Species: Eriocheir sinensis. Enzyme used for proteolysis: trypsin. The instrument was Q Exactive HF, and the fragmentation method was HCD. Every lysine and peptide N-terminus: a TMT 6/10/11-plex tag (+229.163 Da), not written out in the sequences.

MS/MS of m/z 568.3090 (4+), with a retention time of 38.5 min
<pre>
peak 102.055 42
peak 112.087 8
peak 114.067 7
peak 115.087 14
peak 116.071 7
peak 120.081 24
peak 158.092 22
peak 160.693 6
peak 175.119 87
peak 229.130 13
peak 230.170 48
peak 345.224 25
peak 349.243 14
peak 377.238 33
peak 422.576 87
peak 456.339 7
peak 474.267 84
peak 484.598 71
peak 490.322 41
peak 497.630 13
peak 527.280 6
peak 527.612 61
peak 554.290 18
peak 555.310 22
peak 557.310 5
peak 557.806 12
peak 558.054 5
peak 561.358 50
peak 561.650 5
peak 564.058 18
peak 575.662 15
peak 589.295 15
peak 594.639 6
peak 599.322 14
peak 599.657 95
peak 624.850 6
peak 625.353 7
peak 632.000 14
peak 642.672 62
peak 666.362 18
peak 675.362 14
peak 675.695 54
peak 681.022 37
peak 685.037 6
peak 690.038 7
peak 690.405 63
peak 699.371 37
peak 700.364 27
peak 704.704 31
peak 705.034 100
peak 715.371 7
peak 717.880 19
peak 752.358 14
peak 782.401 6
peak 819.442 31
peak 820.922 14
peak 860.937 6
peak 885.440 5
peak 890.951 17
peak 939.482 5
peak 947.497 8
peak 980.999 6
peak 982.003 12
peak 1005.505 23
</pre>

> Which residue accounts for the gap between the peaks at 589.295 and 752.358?
It works out to 163.063, which fits tyrosine (Y) (residue mass 163.063).

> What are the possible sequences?
1. FLAEEADRKYDEVAR [high]

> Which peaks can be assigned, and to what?
102.06	imm E
112.09	imm R-NH3
120.08	imm F
158.09	y1-NH3
175.12	y1
229.13	y2-NH3
230.17	whole tag
345.22	y3
349.24	a1
377.24	b1
422.58	y8 3+
474.27	y4
484.60	y10 3+
490.32	b2
527.61	y11 3+
555.31	y7 2+
561.36	b3
564.06	precursor-NH3 4+
589.30	y5
599.66	b11 3+
624.85	y8-NH3 2+
625.35	y8-NH3 2+ isotope
632.00	y14 3+
642.67	b12 3+
675.70	b13 3+
690.41	b4
699.37	b14 3+
717.88	y10-NH3 2+
752.36	y6
782.40	y11-NH3 2+
819.44	b5
890.95	y13 2+
947.50	y14 2+
1005.51	b7

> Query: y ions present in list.
y1, y3, y4, y5, y6, y7, y8, y10, y11, y13 and y14.

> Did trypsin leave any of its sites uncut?
The peptide has 2, after R8 and K9.

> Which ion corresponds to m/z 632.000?
m/z 632.000, ion y14 3+, the last 14 residues (LAEEADRKYDEVAR), charge 3+.